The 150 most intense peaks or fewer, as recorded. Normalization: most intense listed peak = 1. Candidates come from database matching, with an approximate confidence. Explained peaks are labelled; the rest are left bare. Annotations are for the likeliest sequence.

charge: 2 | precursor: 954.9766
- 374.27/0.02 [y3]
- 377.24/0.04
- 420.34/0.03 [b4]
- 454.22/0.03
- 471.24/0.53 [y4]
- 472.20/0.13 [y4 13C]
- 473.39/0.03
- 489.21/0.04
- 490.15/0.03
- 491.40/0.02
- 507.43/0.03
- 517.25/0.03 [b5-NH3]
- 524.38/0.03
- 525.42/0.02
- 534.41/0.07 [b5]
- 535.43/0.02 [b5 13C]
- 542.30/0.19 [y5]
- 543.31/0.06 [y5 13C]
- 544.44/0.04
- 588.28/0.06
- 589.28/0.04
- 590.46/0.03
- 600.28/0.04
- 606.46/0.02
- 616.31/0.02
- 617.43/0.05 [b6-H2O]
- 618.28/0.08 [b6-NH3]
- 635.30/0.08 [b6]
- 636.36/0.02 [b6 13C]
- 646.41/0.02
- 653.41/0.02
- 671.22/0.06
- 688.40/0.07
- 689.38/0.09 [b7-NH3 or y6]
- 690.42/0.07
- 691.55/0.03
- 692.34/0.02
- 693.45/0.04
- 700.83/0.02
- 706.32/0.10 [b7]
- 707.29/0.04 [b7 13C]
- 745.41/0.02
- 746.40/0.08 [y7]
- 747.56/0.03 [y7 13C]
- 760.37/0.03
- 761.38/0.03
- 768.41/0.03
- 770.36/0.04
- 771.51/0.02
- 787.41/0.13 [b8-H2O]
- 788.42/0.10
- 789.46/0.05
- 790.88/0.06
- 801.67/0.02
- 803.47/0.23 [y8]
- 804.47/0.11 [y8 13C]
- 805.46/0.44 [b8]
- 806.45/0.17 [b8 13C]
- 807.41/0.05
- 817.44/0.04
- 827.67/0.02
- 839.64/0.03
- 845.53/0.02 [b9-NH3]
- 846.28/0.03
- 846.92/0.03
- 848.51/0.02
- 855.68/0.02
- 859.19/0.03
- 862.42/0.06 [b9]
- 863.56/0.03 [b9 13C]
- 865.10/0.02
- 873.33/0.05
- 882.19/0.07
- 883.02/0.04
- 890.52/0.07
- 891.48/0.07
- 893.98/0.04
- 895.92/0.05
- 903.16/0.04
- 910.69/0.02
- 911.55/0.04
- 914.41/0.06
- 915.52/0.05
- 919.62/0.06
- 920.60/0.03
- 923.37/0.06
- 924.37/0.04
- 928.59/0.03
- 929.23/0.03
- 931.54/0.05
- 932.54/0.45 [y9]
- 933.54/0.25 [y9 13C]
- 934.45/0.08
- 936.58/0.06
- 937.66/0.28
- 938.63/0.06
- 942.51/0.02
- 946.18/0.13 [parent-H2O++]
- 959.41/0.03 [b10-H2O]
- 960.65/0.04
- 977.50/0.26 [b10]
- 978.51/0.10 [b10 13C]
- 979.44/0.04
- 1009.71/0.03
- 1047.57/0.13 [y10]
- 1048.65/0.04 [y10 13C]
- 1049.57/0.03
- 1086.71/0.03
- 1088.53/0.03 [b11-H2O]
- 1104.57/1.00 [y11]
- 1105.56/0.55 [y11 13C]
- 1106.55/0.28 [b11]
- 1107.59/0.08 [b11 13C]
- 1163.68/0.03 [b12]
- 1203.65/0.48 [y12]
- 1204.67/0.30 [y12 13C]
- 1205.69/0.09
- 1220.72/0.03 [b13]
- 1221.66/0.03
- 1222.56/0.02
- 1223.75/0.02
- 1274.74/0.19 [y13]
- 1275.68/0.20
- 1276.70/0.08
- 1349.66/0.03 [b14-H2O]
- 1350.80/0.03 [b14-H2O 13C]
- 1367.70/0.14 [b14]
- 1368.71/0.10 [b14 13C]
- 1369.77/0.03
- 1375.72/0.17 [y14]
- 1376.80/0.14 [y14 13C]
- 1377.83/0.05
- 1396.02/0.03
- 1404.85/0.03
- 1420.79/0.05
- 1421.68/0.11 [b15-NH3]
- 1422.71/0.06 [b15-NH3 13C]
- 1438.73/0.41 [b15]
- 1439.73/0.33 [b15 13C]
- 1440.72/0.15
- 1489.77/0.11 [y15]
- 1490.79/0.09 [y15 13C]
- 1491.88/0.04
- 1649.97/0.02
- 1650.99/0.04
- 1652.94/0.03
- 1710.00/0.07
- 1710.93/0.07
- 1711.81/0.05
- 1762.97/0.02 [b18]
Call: AKGYNTAVGDEGGFAPNLK
Confidence: 0.99
Other contenders: none
Mods: none
Theoretical neutral mass: 1907.9377 Da
Matched intensity: 68%
Cleavages seen: 14 of 18
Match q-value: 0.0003
Species: Thermaerobacillus caldiproteolyticus
Observed mass: 1907.939 Da

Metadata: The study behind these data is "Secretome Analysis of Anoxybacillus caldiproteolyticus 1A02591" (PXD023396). Species sampled: Thermaerobacillus caldiproteolyticus. Sample conditions: strain: 1A02591; material: culture supernatant (secretome); medium: casein medium (0.3% casein, 0.2% yeast extract, artificial seawater, pH 7.5); time: 12 h growth at 55°C; extract: TCA/acetone precipitated proteins, trypsin digest; genome: JAEILW000000000. Digestion enzyme: trypsin. The spectra come from LTQ Orbitrap Elite, and fragmentation was by CID. Fragments were measured at unit resolution, so match them within 0.5 m/z.